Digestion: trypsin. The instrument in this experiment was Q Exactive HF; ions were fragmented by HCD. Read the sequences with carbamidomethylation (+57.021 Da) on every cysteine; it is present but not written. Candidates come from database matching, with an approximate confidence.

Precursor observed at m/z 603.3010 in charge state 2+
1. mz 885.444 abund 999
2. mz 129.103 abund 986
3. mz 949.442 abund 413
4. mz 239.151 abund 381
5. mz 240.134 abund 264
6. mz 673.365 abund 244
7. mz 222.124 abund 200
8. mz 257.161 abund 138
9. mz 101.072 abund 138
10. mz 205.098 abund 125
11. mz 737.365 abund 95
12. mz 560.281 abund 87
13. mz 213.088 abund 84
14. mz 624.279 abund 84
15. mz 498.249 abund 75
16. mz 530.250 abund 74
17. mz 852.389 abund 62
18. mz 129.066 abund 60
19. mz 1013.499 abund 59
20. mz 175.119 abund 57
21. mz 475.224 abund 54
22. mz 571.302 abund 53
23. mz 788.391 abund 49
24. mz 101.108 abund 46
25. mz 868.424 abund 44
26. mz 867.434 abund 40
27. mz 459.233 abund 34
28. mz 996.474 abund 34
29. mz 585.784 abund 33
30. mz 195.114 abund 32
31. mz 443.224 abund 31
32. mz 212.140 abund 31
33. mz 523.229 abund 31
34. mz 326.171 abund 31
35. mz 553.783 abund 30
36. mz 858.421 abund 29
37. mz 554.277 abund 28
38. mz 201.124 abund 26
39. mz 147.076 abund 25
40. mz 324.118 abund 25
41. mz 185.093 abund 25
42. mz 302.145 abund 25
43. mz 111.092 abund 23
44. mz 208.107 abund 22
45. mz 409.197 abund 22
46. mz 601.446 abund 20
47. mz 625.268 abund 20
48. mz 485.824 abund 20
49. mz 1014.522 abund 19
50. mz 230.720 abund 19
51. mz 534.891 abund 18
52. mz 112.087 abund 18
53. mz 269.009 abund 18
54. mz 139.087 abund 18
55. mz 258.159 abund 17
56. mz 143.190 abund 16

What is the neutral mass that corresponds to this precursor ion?
1204.587 Da, obtained as 2 × (m/z − 1.00728).

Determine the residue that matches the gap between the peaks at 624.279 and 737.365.
They sit 113.086 apart, and that matches leucine or isoleucine (L/I) (residue mass 113.084).

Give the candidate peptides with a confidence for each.
KQPDITNSM[Oxidation]R
Match probability: 0.99

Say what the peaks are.
101.072: Q immonium
101.108: a1+
112.087: R-NH3 immonium
175.119: y1+
239.151: b2-H2O+
240.134: b2-NH3+
257.161: b2+
326.171: internal PDI
443.224: y8-CH4SO++
459.233: y4-CH4SO+
475.224: y8++
523.229: y4+
530.250: y9-H2O++
560.281: y5-CH4SO+
571.302: parent-CH4SO++
624.279: y5+
673.365: y6-CH4SO+
737.365: y6+
788.391: y7-CH4SO+
852.389: y7+
885.444: y8-CH4SO+
949.442: y8+
1013.499: y9-CH4SO+

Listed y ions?
y1, y4, y5, y6, y7 and y8.

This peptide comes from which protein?
Cyclin-A2 (CCNA2, P20248), residues 202 to 211.